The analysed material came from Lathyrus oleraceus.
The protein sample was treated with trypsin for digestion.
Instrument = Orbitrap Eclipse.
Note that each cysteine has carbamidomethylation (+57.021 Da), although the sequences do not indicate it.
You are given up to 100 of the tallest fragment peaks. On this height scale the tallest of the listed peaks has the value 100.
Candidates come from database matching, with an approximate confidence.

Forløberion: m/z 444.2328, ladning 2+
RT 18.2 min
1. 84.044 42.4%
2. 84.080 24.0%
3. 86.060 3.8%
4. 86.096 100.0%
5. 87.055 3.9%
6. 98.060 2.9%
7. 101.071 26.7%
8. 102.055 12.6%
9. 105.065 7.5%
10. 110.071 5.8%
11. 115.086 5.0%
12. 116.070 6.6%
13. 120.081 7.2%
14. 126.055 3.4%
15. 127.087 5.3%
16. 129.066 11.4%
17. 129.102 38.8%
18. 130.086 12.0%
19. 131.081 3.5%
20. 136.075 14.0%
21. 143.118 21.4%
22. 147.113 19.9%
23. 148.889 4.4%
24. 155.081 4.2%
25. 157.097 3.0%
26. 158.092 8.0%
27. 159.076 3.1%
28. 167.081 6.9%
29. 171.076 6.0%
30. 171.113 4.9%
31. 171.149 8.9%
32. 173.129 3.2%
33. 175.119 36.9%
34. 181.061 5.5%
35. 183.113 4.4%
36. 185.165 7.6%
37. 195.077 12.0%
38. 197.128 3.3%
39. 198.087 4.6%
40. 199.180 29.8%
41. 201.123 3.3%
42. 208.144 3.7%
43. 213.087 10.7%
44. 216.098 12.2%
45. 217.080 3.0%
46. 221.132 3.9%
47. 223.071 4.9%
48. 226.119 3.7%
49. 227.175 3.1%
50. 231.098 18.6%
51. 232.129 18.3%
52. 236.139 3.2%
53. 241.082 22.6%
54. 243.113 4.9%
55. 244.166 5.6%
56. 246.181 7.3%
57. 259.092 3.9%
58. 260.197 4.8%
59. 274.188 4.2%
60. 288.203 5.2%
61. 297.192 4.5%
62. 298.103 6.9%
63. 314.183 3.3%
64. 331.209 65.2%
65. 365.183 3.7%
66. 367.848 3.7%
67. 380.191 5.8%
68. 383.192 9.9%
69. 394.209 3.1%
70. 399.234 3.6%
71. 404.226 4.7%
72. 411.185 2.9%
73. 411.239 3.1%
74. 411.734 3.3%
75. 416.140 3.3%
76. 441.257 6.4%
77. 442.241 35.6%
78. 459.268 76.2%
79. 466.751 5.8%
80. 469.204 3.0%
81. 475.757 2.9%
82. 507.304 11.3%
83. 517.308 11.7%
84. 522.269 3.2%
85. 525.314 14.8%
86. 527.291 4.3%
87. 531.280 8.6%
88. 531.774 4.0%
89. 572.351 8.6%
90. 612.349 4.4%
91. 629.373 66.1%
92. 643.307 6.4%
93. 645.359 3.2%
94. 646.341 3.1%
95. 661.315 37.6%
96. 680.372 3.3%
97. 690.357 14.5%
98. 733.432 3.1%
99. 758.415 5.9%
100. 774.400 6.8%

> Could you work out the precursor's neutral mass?
886.451 Da, found by subtracting 1.00728 from the m/z and multiplying the difference by 2.

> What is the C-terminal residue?
Arginine, i.e. R.

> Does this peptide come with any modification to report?
No modification to report.

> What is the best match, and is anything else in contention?
* EEGLQGVR [secure, 99%]

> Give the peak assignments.
| m/z | ion |
|---|---|
| 175.119 | y1 |
| 274.188 | y2 |
| 331.209 | y3 |
| 459.268 | y4 |
| 572.351 | y5 |
| 629.373 | y6 |
| 758.415 | y7 |
| 259.092 | b2 |
| 158.092 | y1-NH3 |
| 314.183 | y3-NH3 |
| 441.257 | y4-H2O |
| 442.241 | y4-NH3 |
| 612.349 | y6-NH3 |
| 241.082 | b2-H2O |
| 298.103 | b3-H2O |
| 411.185 | b4-H2O |
| 102.055 | a1 |
| 231.098 | a2 |
| 129.102 | int GV-CO |
| 143.118 | int GL-CO |
| 157.097 | int GV |
| 171.113 | int GL |
| 84.044 | immonium E-H2O |
| 86.096 | immonium L/I |
| 101.071 | immonium Q |

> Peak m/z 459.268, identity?
m/z 459.268 represents y4, namely the last 4 residues (QGVR), charge 1+.

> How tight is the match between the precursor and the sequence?
Calculated m/z 444.2327 implies an error of +0.2 ppm.

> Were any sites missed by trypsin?
None.